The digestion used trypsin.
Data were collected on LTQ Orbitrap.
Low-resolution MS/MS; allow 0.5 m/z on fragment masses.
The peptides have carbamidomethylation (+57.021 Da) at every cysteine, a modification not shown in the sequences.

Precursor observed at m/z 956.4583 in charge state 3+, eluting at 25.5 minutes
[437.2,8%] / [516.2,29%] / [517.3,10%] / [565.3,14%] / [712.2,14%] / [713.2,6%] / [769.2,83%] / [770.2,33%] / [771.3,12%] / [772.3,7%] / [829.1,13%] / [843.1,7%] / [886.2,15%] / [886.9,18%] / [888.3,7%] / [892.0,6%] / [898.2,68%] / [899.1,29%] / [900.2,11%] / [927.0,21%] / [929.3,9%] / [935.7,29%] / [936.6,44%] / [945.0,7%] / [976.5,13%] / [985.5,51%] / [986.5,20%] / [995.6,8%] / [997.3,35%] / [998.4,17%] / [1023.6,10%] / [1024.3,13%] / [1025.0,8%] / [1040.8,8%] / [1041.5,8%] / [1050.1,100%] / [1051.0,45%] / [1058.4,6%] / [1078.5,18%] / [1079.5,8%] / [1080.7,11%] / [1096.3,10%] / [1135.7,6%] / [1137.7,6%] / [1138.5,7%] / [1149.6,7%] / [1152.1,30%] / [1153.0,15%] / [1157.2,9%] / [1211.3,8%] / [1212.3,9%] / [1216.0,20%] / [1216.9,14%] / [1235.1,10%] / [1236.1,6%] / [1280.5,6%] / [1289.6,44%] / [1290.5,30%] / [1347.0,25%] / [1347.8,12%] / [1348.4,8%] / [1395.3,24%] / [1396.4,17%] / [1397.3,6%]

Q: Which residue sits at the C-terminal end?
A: Arginine, written R.

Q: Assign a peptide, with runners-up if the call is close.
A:
1) EGVITVEDGKSLADELDVVEGM[Oxidation]QFDR: 99%

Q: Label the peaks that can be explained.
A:
- 437.2: y3
- 565.3: y4
- 712.2: y5
- 769.2: y6
- 898.2: y7
- 997.3: y8
- 1096.3: y9
- 1211.3: y10
- 1235.1: y22^2
- 843.1: b8
- 829.1: b16^2
- 886.9: b17^2
- 985.5: b19^2
- 1050.1: b20^2
- 1152.1: b22^2
- 1216.0: b23^2
- 1289.6: b24^2
- 1347.0: b25^2
- 927.0: b18-H2O^2
- 976.5: b19-H2O^2
- 1280.5: b24-H2O^2
- 1078.5: b21^2 or y9-H2O
- 713.2: y5 iso1
- 770.2: y6 iso1
- 899.1: y7 iso1
- 998.4: y8 iso1